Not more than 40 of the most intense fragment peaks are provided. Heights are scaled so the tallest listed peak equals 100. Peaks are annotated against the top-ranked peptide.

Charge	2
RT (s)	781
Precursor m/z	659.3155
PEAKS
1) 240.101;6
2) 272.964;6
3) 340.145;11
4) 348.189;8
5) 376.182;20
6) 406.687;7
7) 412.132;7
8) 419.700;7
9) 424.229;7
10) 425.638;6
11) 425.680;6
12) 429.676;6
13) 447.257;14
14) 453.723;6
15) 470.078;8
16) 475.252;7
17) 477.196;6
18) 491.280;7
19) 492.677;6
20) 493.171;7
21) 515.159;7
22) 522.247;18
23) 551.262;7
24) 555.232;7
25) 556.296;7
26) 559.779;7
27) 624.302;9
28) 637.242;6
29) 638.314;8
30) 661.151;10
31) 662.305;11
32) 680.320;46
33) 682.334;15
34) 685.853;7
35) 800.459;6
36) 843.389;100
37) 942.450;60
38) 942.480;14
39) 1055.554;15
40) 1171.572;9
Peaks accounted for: 348.189 -> a3 | 376.182 -> b3 | 447.257 -> a4 | 475.252 -> b4 | 477.196 -> internal TPDY | 522.247 -> y4 | 638.314 -> b5 | 662.305 -> y6-18 | 680.320 -> y6 | 843.389 -> y7 | 942.450 -> y8 | 1055.554 -> y9
Candidate peptides:
#1 FDIVYGTPDYK | near certain, 99%
Mods: none
Elemental formula: C63H88N12O19
Error: -9.4 ppm
Intensity explained: 59%
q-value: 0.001
Neutral mass: 1316.616 Da
Cleavage: one end was not made by the enzyme

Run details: Proteolysis: trypsin. Measured on timsTOF Pro (CID).